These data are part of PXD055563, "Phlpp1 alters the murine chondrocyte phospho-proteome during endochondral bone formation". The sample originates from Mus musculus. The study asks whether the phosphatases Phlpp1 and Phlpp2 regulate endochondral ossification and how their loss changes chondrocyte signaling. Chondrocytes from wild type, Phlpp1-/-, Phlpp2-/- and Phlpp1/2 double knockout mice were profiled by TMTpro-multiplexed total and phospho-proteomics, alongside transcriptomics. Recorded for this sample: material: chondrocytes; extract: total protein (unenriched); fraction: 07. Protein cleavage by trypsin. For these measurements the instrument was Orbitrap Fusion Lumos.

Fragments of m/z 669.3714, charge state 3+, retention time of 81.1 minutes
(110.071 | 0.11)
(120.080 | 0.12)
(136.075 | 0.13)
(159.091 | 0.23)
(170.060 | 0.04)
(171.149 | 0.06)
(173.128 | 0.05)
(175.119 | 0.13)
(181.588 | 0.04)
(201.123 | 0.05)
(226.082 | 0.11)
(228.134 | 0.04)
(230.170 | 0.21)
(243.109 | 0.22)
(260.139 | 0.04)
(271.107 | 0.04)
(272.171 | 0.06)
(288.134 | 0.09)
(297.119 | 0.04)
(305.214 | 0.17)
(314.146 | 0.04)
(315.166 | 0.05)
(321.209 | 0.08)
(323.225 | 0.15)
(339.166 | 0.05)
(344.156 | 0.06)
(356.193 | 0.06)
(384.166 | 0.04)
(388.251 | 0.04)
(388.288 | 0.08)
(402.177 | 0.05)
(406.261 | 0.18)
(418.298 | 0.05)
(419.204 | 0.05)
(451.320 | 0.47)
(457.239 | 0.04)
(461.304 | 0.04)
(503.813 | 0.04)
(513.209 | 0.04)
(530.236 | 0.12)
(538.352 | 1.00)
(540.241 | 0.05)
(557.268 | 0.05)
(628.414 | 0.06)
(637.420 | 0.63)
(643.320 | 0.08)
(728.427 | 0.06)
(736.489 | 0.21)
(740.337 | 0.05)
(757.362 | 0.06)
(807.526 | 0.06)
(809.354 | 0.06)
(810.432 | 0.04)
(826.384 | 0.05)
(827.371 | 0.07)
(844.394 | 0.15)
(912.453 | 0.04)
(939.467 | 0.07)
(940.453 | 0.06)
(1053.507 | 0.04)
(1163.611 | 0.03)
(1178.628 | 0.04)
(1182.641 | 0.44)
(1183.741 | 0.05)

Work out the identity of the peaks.
159.091	imm. W
173.128	int SL-CO
201.123	int SL
228.134	int LN
243.109	int NQ
260.139	a(2)+
288.134	b(2)+
305.214	cleaved tag
314.146	int NQA
315.166	int LNS
344.156	int TNQ
356.193	int NQL
384.166	b(3)-H2O+
402.177	b(3)+
451.320	y(1)+
457.239	int TNQL
513.209	b(4)-NH3+
530.236	b(4)+
538.352	y(2)+
637.420	y(3)+
643.320	b(5)+
736.489	y(4)+
740.337	b(6)-NH3+
757.362	b(6)+
807.526	y(5)+
826.384	b(7)-H2O+
827.371	b(7)-NH3+
844.394	b(7)+
939.467	b(8)-H2O+
940.453	b(8)-NH3+
1053.507	b(9)-H2O+

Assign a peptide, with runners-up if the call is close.
WTNQLNSLNQAVVSK(tmtpro) (confident)